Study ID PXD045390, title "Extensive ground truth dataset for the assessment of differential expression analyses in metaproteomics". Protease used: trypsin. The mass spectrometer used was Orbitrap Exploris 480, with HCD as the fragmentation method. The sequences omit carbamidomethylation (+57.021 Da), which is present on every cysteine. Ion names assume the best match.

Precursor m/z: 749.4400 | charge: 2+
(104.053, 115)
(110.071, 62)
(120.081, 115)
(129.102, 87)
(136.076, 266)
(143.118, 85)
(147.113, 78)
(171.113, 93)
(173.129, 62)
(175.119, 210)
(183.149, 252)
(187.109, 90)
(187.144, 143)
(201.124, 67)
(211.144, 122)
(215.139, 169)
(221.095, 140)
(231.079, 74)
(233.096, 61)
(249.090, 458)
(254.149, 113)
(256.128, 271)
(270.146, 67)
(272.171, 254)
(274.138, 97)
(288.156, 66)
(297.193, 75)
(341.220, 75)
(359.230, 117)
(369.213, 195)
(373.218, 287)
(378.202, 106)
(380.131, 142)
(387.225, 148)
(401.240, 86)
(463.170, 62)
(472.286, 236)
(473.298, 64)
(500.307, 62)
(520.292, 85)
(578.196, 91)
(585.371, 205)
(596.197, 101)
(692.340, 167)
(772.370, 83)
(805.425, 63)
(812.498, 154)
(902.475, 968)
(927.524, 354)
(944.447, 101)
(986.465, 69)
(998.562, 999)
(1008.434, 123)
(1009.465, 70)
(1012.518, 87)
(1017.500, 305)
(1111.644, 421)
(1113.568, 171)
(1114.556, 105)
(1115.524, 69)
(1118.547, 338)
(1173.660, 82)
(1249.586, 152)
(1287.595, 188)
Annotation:
mz,ion
175.119,y1+ +R
272.171,y2+ +P
373.218,y3+ +T
472.286,y4+ +V
585.371,y5+ +I
812.498,y7+ +NL
927.524,y8+ +D
998.562,y9+ +A
1111.644,y10+ +I
187.109,b2+ +VS
274.138,b3+ +S
387.225,b4+ +L
500.307,b5+ +I
256.128,b3-H2O+
369.213,b4-H2O+
359.230,a4+
270.146,int(SSL-H2O)
288.156,int(SSL)
341.220,int(NLI)
401.240,int(SSLI)
Proposed peptide: VSSLIADNLIVTPR (90%)
PTMs: none | Chemical formula: C66H116N18O21 | Error: +6.1 ppm | Share of listed intensity explained: 41% | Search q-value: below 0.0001
Likely co-fragmented peptide: M(+15.99)TMTDPLGDMLTR [z=2] - b2+ 249.090, b3+ 380.131, y4+ 520.292, y6+ 692.340, y7+ 805.425, y8+ 902.475, y9+ 1017.500, y10+ 1118.547, y11+ 1249.586